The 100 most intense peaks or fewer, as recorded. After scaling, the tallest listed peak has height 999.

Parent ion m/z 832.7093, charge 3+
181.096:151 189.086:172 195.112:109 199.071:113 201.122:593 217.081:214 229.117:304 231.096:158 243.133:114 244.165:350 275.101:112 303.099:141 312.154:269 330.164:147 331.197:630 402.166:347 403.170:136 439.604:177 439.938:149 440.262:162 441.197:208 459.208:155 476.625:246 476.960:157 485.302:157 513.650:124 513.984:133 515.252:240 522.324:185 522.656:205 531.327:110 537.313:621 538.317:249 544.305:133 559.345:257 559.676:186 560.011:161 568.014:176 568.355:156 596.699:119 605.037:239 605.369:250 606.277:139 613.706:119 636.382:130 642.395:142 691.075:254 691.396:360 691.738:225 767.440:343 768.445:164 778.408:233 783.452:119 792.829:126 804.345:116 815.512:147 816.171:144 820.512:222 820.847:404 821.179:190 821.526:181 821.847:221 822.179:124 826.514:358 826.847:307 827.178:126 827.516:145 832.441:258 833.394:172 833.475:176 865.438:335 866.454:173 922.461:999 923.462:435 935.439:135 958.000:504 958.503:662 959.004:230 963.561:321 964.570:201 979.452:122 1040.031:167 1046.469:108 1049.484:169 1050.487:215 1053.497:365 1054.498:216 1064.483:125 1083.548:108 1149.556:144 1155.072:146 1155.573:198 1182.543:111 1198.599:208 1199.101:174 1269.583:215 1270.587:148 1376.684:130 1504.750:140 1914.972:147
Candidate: DLTEFSELEYSEMGSSFNVSPK [99%]
Mods: none
Elemental formula: C109H162N24O41S
Mass error: +0.4 ppm
Matched intensity: 29%
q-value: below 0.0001
Order not shown by the fragments: D1-L2, S6-L8, S16-F17, N18-V19, P21-K22
Interpreted peaks: [(244.17, "y2"), (331.20, "y3"), (544.31, "y5"), (778.41, "y7"), (865.44, "y8"), (922.46, "y9"), (1053.50, "y10"), (1182.54, "y11"), (1269.58, "y12"), (229.12, "b2"), (330.16, "b3"), (459.21, "b4"), (606.28, "b5"), (935.44, "b8"), (1064.48, "b9"), (312.15, "b3-H2O"), (441.20, "b4-H2O"), (804.35, "b7-H2O"), (1046.47, "b9-H2O"), (201.12, "a2"), (923.46, "y9 13C"), (1054.50, "y10 13C"), (1270.59, "y12 13C")]

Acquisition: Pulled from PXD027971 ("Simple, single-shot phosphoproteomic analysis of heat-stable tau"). The study's record names Macaca mulatta and Rattus norvegicus. The sample: material: dorsolateral prefrontal cortex; time: 19.5 years of age; age group: aged, low tau phosphorylation; extract: heat-stable fraction, total lysate (unenriched). The protein sample was treated with trypsin for digestion. The instrument used was Q Exactive.